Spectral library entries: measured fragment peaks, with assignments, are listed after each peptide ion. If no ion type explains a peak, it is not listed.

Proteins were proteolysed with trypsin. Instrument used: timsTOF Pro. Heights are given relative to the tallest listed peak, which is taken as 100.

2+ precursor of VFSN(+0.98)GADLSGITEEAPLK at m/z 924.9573
247.1395 | 12 (b2)
357.2468 | 15 (y3)
359.1143 | 6 (internal N(+0.98)GAD)
428.2823 | 13 (y4)
506.2206 | 7 (b5)
559.2432 | 18 (b6-H2O)
577.2572 | 14 (b6)
664.2922 | 6 (a7)
674.2831 | 8 (b7-H2O)
686.3630 | 6 (y6)
692.2932 | 9 (b7)
787.3533 | 10 (b8-H2O)
787.4175 | 32 (y7)
792.8774 | 7 (y16-H2O^2)
801.8869 | 100 (y16^2)
874.3777 | 5 (b9-H2O)
875.4393 | 6 (y17^2)
892.3990 | 23 (b9)
915.9612 | 17 (precursor-H2O^2)
957.5081 | 17 (y9)
1044.5436 | 45 (y10)
1045.5017 | 6 (b11-NH3)
Confidence in the match: fairly high

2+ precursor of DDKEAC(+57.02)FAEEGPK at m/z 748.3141
470.1828 | 36 (b4-H2O)
488.2004 | 25 (b4)
531.2346 | 13 (a5)
559.2274 | 45 (b5)
559.2678 | 34 (y5)
630.3058 | 12 (y6)
633.2881 | 85 (y11^2)
690.8068 | 20 (y12^2)
719.2726 | 15 (b6)
739.8152 | 19 (precursor-NH3^2)
777.3718 | 38 (y7)
937.3729 | 10 (b8)
937.3987 | 31 (y8)
1008.4355 | 100 (y9)
1066.3911 | 10 (b9)
1137.4689 | 63 (y10)
Confidence in the match: high

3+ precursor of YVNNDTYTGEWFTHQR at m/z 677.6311
235.1426 | 25 (a2)
445.1660 | 33 (internal NNDT)
541.2780 | 69 (y4)
606.2585 | 23 (b5)
662.7924 | 44 (y10^2)
688.3444 | 100 (y5)
707.3013 | 24 (b6)
713.3243 | 60 (y11^2)
762.3463 | 21 (y12-NH3^2)
770.8346 | 44 (y12^2)
819.3490 | 27 (y13-NH3^2)
827.8525 | 25 (y13^2)
874.4089 | 23 (y6)
875.8689 | 22 (y14-H2O^2)
884.8846 | 50 (y14^2)
1060.4851 | 35 (y8)
1161.5459 | 25 (y9)
Confidence in the match: high

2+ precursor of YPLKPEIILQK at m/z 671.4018
261.1155 | 44 (b2)
275.1655 | 8 (y2)
477.7781 | 11 (b8^2)
484.8087 | 8 (y8^2)
501.3286 | 13 (y4)
502.2968 | 24 (b4)
581.3550 | 19 (y10-NH3^2)
589.8710 | 55 (y10^2)
598.3428 | 13 (b10^2)
662.8974 | 30 (precursor-NH3^2)
678.4122 | 13 (internal PLKPEI)
694.4086 | 9 (internal PEIILQ)
743.4643 | 8 (y6)
840.5054 | 100 (y7)
841.4790 | 29 (b7)
968.6003 | 28 (y8)
1195.6904 | 9 (b10)
Confidence in the match: high

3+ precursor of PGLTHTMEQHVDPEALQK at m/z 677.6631
557.7498 | 26 (b10-H2O^2)
566.7556 | 18 (b10^2)
567.2608 | 25 (b10^2 isotope)
588.6122 | 11 (y15^3)
616.2944 | 14 (b11^2)
616.8005 | 19 (b11^2 isotope)
647.3193 | 19 (y11^2)
665.3040 | 11 (b12-NH3^2)
671.9936 | 23 (precursor-NH3^3)
673.8073 | 69 (b12^2)
685.3796 | 100 (y6)
713.3340 | 12 (b13-H2O^2)
783.3820 | 15 (y7-NH3)
800.4071 | 28 (y7)
822.3707 | 51 (b15^2)
831.8889 | 11 (y14^2)
867.3813 | 13 (b8)
882.4204 | 26 (y15^2)
899.4730 | 28 (y8)
967.4705 | 11 (y17^2)
995.4706 | 16 (b9)
Confidence in the match: high